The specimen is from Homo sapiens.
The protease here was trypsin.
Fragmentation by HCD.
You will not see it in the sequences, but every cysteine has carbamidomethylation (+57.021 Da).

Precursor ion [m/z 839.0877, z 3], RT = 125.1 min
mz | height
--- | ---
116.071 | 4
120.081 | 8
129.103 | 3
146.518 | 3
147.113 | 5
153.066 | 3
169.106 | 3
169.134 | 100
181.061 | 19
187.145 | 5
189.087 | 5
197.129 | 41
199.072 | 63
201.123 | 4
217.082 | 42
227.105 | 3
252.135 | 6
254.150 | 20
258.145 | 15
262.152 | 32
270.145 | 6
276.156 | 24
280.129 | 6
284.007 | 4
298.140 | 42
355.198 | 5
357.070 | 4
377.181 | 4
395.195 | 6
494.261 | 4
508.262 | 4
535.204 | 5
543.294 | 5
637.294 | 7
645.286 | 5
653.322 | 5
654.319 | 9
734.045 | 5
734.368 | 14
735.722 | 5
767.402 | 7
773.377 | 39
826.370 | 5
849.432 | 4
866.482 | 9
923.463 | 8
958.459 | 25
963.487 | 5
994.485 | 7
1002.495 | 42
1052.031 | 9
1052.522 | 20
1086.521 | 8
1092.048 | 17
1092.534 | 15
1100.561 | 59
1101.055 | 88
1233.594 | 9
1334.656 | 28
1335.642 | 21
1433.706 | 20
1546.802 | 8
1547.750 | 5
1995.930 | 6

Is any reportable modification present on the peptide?
No.

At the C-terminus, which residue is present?
K (lysine).

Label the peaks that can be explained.
120.081: imm(F), 129.103: y1-H2O, 147.113: y1, 169.134: VP-CO internal, 189.087: a2, 197.129: VP internal, 199.072: b2-H2O, 201.123: VT internal, 217.082: b2, 227.105: PE internal, 254.150: PVG internal, 258.145: y2-H2O, 276.156: y2, 298.140: b3-H2O, 355.198: PVGT internal, 377.181: TFQ internal, 395.195: b4-H2O, 494.261: b5-H2O, 734.045: y20³⁺, 773.377: y6, 923.463: y16²⁺, 958.459: y8, 1002.495: y18²⁺, 1052.031: y19²⁺, 1086.521: y9, 1092.048: y20-NH3²⁺, 1100.561: y20²⁺, 1101.055: y20²⁺ M+1, 1233.594: y10, 1334.656: y11, 1433.706: y12, 1546.802: y13

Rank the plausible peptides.
1. ESVPVGTGNQLVTFQGQPERDEK (confident)